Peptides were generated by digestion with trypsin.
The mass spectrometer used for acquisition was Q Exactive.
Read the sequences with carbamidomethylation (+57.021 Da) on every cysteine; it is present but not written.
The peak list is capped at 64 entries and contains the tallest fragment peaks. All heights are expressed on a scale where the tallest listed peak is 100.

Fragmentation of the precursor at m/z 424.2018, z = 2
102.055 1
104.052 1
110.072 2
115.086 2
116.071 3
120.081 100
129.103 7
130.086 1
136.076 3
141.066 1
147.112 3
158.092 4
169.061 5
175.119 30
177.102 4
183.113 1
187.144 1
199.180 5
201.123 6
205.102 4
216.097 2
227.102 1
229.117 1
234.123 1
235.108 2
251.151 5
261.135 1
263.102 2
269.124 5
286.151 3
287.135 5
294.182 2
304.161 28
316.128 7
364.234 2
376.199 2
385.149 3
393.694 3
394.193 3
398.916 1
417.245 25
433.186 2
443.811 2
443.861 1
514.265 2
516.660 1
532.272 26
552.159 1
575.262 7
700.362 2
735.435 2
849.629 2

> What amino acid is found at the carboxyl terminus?
Arginine (R).

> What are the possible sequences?
(-17.03)-QGFDIER 0.99

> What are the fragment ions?
y1 = 175.119, y2 = 304.161, y3 = 417.245, y4 = 532.272, b2 = 169.061, b3 = 316.128, y1-NH3 = 158.092, y2-H2O = 286.151, y2-NH3 = 287.135, y4-H2O = 514.265, a2 = 141.066, internal DI-CO = 201.123, internal DI = 229.117, internal FD-CO = 235.108, internal FD = 263.102, immonium E = 102.055, immonium F = 120.081

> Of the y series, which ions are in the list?
y1, y2, y3 and y4.